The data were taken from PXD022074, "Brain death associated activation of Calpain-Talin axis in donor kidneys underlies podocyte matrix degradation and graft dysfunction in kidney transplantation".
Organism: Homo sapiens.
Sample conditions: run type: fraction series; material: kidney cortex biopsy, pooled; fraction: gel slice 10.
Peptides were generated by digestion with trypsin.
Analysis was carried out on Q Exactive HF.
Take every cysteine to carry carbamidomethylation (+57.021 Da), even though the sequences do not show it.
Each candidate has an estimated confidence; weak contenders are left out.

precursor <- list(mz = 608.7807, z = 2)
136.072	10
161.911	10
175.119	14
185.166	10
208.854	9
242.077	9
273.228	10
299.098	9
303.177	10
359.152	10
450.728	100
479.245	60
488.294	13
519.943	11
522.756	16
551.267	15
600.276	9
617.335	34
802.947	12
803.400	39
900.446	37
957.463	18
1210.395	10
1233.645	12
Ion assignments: 175.119 (y1), 303.177 (y2), 488.294 (y4), 617.335 (y5), 803.400 (y7), 900.446 (y8), 450.728 (y8²⁺), 479.245 (y9²⁺), 522.756 (y10²⁺), 551.267 (y11²⁺), 242.077 (b3-H2O), 299.098 (b4-H2O)
Possible peptides:
1. DGSGPGEEGKQR (0.99)
Molecular formula: C47H77N17O21; Calculated monoisotopic mass: 1215.5480 Da; Intensity explained: 73%; Bond coverage: 9 of 11